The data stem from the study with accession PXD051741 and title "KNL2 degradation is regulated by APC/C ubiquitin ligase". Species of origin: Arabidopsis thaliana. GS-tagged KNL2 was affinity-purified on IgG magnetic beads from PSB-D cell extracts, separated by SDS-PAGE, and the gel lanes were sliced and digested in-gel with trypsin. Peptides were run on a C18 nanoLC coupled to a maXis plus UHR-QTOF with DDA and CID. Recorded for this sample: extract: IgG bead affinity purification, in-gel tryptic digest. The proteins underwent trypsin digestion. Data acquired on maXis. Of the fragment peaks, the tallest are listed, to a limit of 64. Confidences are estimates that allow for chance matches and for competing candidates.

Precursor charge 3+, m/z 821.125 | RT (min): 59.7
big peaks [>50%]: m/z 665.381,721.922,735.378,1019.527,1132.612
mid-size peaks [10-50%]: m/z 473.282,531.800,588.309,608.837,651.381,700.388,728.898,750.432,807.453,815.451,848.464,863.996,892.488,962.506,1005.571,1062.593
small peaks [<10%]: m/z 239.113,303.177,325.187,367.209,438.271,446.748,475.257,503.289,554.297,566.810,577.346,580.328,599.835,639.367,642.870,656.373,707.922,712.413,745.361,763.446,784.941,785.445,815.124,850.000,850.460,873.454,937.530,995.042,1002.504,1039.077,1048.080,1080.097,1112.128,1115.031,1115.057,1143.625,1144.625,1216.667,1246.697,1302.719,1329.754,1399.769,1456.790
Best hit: THKPLSVELGPGILGNIFDGIQR (very high)
Modifications: none | Molecular formula: C111H181N31O32 | Protein match: V-type proton ATPase catalytic subunit A (VHA-A, O23654) | Organism: Arabidopsis thaliana | Order not shown by the fragments: T1-H2, P4-L5, S6-V7, G20-I21, Q22-R23
Ion assignments: 239.113 -> b2; 303.177 -> y2; 325.187 -> int. LGPG; 367.209 -> b3; 438.271 -> int. PGILG; 446.748 -> b8^2+; 473.282 -> y4; 503.289 -> b9^2+; 531.800 -> b10^2+; 566.810 -> y10^2+; 577.346 -> b5; 580.328 -> b11^2+; 588.309 -> y5; 599.835 -> b12-18^2+; 608.837 -> b12^2+; 639.367 -> int. PLSVEL; 656.373 -> b13-18^2+; 665.381 -> b13^2+; 700.388 -> y13^2+; 721.922 -> b14^2+; 728.898 -> y14^2+; 735.378 -> y6; 750.432 -> b15^2+; 763.446 -> b7; 785.445 -> y15^2+; 807.453 -> b16^2+; 815.124 -> prec-18^3+; 815.451 -> prec-17^3+; 848.464 -> y7; 863.996 -> b17^2+; 892.488 -> b8; 937.530 -> b18^2+; 962.506 -> y8; 995.042 -> b19^2+; 1002.504 -> y9-17; 1005.571 -> b9; 1019.527 -> y9; 1039.077 -> y20-18^2+; 1048.080 -> y20^2+; 1062.593 -> b10; 1080.097 -> b21^2+; 1112.128 -> y21^2+; 1132.612 -> y10; 1216.667 -> b12; 1302.719 -> y12; 1329.754 -> b13; 1399.769 -> y13; 1456.790 -> y14